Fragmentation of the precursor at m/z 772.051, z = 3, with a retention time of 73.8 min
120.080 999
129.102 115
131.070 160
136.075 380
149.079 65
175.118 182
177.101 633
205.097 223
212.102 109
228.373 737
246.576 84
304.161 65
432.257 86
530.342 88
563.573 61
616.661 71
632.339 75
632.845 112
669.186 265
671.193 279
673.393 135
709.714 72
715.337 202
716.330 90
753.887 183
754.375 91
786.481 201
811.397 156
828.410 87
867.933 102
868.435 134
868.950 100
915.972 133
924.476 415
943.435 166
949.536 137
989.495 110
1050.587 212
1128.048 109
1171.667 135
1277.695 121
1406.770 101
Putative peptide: GFFDPNTEENLTYLQLKER
Probability: 0.99
Mods: none
Calculated mass: 2313.1277 Da
Share of listed intensity explained: 50%
Backbone bonds with an ion: 10 of 18
Observed mass: 2313.131 Da
Order not shown by the fragments: G1-F2, F3-D4, P5-E8, E9-L11, Q15-L16
Ions assigned: y1 (175.118), y2 (304.161), y3 (432.257), y5 (673.393), y6 (786.481), y7 (949.536), y8 (1050.587), y11 (1406.770), y15 2+ (924.476), b2 (205.097), y15-NH3 2+ (915.972), a2 (177.101), internal PN (212.102), imm(F) (120.080), imm(Y) (136.075)

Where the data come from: The study's record names Homo sapiens and Mus musculus. The sample: material: differentiated dopaminergic neurons. The proteins were cleaved with trypsin. Run on Orbitrap Exploris 480, fragmented with HCD.